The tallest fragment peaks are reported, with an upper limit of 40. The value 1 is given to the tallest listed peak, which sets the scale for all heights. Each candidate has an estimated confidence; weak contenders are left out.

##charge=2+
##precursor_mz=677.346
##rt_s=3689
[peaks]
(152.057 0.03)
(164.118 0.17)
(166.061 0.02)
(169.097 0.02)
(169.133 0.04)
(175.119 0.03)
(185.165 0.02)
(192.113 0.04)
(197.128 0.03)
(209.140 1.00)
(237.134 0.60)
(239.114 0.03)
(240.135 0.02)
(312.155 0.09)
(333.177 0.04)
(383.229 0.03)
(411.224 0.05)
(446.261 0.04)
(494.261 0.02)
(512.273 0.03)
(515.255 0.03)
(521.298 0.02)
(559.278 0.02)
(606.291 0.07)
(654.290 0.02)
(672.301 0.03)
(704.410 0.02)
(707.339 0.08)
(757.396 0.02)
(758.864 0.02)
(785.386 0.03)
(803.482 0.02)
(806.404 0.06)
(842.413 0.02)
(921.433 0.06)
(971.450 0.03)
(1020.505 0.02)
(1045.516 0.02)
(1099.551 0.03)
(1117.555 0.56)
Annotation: y3 at 333.18, y4 at 446.26, y5 at 606.29, y6 at 707.34, y7 at 806.40, y8 at 921.43, y9 at 1020.51, y10 at 1117.56, y10²⁺ at 559.28, b2 at 237.13, y10-H2O at 1099.55, a2 at 209.14, int. VP-CO at 169.13, int. VP at 197.13, int. PVD at 312.16, int. VPVD at 411.22, int. PVDVT at 512.27, int. PVDVTC[Carbamidomethyl] at 672.30
Possible peptides:
1. HVPVDVTC[Carbamidomethyl]LGEK, 99%
PTMs: carbamidomethylation on C8
Formula: C58H96N16O19S
Theoretical neutral mass: 1352.6758 Da
Matched intensity: 81%
Backbone bonds with an ion: 8 of 11
From protein: Glutamate synthase [NADPH] large chain (gltB, Q5LLZ6)
Location: 143-154
Organism: Ruegeria pomeroyi

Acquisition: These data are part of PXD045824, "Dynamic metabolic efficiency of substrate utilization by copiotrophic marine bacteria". Organisms in this study: Alteromonas macleodii and Ruegeria pomeroyi DSS-3. Cleavage enzyme: trypsin. The experiment used Orbitrap Fusion as its mass spectrometer.